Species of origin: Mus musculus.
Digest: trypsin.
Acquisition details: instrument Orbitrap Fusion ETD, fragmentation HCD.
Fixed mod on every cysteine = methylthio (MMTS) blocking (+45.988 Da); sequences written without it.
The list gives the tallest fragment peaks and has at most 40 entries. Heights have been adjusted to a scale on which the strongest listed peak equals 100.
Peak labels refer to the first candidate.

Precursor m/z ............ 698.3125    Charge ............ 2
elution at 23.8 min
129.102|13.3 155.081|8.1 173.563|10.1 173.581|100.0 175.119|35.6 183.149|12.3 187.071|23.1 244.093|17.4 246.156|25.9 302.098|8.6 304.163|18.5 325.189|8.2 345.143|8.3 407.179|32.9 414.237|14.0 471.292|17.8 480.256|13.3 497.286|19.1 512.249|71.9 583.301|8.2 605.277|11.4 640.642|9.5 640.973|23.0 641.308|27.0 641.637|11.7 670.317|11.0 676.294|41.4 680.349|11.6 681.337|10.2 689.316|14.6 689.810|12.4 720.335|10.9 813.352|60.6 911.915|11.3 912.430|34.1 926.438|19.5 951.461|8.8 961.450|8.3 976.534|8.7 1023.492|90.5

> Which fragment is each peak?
{"175.12": "y1+ +R", "304.16": "y2+ +E", "676.29": "y5+ +NEE", "813.35": "y6+ +H", "407.18": "y6++", "926.44": "y7+ +L", "1023.49": "y8+ +P", "512.25": "y8++", "605.28": "y10++ +GE", "187.07": "b2+ +AD", "244.09": "b3+ +G", "720.34": "b7+", "689.32": "p-H2O++", "302.10": "DGE internal"}

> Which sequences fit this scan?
{"ADGEPLHNEEER": "99%"}

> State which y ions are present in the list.
y1, y2, y5, y6, y7, y8 and y10.

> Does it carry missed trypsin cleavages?
It has none.

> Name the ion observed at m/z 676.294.
m/z 676.294 is due to y5+, that is, the last 5 residues (NEEER), charge 1+.